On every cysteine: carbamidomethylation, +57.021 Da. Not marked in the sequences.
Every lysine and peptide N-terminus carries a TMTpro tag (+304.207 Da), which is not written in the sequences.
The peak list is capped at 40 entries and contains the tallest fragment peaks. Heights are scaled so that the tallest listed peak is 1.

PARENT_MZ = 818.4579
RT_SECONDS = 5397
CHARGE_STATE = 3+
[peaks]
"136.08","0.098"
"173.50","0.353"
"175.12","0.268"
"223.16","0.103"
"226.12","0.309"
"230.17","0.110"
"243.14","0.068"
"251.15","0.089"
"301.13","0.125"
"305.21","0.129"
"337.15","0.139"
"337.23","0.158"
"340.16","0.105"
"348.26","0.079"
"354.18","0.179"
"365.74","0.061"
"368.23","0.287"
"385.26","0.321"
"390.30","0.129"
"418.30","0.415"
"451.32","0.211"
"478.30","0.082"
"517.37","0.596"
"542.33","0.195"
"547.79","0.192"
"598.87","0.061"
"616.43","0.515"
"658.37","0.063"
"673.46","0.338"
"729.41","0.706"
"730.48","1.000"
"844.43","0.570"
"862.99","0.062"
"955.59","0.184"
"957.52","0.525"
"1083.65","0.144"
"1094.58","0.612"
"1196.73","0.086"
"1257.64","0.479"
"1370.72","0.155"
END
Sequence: LVVGGPQQLYHLDACIPLR [confident, 99%]
PTMs: only the fixed ones; Matched intensity: 85%; Bonds covered: 15 of 18
Peak assignments: immonium Y at 136.08, y1 at 175.12, int. HL-CO at 223.16, int. PQ at 226.12, int. HL at 251.15, int. YH at 301.13, cleaved tag at 305.21, int. GGPQ at 340.16, int. PQQ at 354.18, y3-NH3 at 368.23, y3 at 385.26, a1 at 390.30, b1 at 418.30, b2 at 517.37, y9²⁺ at 547.79, b3 at 616.43, y5 at 658.37, b4 at 673.46, y6 at 729.41, b5 at 730.48, y7 at 844.43, b13²⁺ at 862.99, b7 at 955.59, y8 at 957.52, b8 at 1083.65, y9 at 1094.58, b9 at 1196.73, y10 at 1257.64, y11 at 1370.72

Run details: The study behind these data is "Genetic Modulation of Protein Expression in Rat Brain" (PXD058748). The material is from Rattus norvegicus. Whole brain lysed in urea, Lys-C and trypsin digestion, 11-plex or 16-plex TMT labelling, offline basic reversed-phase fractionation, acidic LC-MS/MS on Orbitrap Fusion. The sample: material: whole brain. Digestion protease: trypsin. Instrument used: Orbitrap Fusion. Fragmentation used: HCD.